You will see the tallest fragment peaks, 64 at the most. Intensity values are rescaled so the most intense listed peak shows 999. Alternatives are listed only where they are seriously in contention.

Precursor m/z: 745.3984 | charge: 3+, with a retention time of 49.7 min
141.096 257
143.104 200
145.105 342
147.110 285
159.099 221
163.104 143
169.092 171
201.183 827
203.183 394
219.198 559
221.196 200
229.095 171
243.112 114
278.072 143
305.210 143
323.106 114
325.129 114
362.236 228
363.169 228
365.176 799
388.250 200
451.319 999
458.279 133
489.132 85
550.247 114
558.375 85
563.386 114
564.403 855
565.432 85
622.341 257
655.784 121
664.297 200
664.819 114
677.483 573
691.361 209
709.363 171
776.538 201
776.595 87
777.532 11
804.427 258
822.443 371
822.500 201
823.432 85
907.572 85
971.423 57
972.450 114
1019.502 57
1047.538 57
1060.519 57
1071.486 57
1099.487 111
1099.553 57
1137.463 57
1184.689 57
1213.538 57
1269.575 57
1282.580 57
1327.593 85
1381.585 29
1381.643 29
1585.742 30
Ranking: {"(itraq8)-TSESLC(mmts)QNNMVILK(itraq8)": "99%"}
Modified residues: an iTRAQ 8-plex tag on the N-terminus, methylthio (MMTS) blocking on C6 and an iTRAQ 8-plex tag on K14
Elemental formula: C80[13C]14H164N24[15N]2O29S3
Error: +0.2 ppm
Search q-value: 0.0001
Precursor neutral mass: 2233.173 Da
Order taken from the database: T1-E3, C6-Q7
Assignments: intact tag at 305.210, y_1 at 451.319, y_2 at 564.403, b_3 at 622.341, y_3 at 677.483, b_4-18 at 691.361, b_4 at 709.363, y_4 at 776.538, b_5-18 at 804.427, b_5 at 822.443, y_5 at 907.572, b_7 at 1099.487, b_8 at 1213.538, b_9 at 1327.593

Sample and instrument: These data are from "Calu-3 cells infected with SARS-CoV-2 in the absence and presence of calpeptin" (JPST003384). Organism: Homo sapiens. Sample conditions: strain: Calu-3; material: cells. Digestion of the proteins employed trypsin. Acquisition instrument: TripleTOF 5600.